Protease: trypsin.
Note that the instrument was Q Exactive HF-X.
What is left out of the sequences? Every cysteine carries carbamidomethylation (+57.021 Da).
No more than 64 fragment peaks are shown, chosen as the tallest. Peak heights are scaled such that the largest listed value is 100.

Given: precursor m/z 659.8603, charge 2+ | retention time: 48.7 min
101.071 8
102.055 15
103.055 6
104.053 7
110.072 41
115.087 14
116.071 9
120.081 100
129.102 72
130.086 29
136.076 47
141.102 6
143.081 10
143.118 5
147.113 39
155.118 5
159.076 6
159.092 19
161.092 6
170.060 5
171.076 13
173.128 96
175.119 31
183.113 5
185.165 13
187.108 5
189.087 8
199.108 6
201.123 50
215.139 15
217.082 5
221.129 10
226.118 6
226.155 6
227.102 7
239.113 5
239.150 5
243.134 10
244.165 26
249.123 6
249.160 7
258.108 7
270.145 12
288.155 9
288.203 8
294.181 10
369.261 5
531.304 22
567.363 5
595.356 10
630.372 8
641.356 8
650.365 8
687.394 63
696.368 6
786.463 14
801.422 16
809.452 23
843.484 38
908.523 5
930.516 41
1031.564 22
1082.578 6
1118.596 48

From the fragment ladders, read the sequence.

Charge 2+ and m/z 659.8603 put the neutral mass of the precursor at 1317.706 Da.

y ladder (C-terminus first), start = water + proton (19.018):
y1 175.119: +156.101 = R
y2 288.203: +113.084 = L/I
y4 531.304: +243.101 = possibly D + Q, or E + N, or G + W
y5 630.372: +99.068 = V
y6 687.394: +57.022 = G
y7 786.463: +99.069 = V
y8 843.484: +57.021 = G
y9 930.516: +87.032 = S
y10 1031.564: +101.048 = T
y11 1118.596: +87.032 = S
Gap between the last y ion and the whole peptide (MH+): 200.12 = possibly L/I + S, or T + V

b ions in order from the N-terminus, measured from a proton (1.007):
b2 201.123: +200.116 = possibly L/I + S, or T + V
b3 288.155: +87.032 = S

So far the sequence reads [200.116 Da]STSGVGV[243.101 Da]LR, with masses in place of the unread parts. L = Leu or Ile.

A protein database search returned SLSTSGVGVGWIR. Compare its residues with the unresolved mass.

Gap 200.116 -> SL (200.116)
Gap 243.101 -> GW (243.101)
Total: 1317.704 Da calculated, 1317.706 Da from the precursor.

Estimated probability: 99%
Peak labels: 175.119: y1 +R; 288.203: y2 +I; 531.304: y4 +GW; 630.372: y5 +V; 687.394: y6 +G; 786.463: y7 +V; 843.484: y8 +G; 930.516: y9 +S; 1031.564: y10 +T; 1118.596: y11 +S; 201.123: b2 +SL; 288.155: b3 +S; 183.113: b2-H2O; 270.145: b3-H2O; 173.128: a2; 161.092: internal ST-CO; 171.076: internal ST-H2O; 189.087: internal ST; 159.092: immonium W